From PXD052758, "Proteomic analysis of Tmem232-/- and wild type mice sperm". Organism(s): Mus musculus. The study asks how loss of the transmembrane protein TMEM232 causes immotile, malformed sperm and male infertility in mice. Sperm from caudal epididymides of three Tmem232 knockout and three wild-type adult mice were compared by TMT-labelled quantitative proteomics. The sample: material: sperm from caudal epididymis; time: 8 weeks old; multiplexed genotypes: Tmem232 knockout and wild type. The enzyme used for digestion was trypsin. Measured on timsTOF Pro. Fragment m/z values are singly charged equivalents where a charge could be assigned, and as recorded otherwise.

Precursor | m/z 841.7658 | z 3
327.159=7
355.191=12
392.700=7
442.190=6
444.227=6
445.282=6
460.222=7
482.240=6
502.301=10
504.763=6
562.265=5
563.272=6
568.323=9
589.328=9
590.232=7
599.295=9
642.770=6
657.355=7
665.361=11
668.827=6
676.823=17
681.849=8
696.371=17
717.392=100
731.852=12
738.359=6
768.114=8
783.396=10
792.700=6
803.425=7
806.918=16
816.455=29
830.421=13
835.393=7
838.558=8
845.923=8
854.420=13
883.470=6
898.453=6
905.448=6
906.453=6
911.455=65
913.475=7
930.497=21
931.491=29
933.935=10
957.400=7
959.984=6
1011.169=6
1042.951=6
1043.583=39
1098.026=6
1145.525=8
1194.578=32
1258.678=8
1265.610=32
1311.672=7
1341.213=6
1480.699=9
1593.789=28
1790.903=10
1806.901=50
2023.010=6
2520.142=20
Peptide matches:
#1 RPDVVESQPDAASQLNVGASGNLAK (very strong)
Modifications: none | Elemental formula: C105H175N33O39 | Matched intensity: 65% | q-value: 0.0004 | Protein's organism: Mus musculus | Precursor neutral mass: 2522.276 Da | Residues whose order the peaks leave open: R1-E6, G18-A19, N22-K25
Fragment ions: 442.190: internal ESQP | 445.282: y4 | 502.301: y5 | 504.763: b9(2+) | 562.265: b10(2+) | 589.328: y6 | 665.361: y14(2+) | 676.823: b13(2+) | 696.371: b6 | 717.392: y8 | 731.852: b14-18(2+) | 783.396: b7 | 806.918: y17(2+) | 816.455: y9 | 854.420: b16(2+) | 883.470: a8 | 905.448: y19-18(2+) | 911.455: b8 | 913.475: y10-17 | 930.497: y10 | 1043.583: y11 | 1194.578: b11 | 1258.678: y13 | 1265.610: b12 | 1480.699: b14 | 1593.789: b15 | 1806.901: b17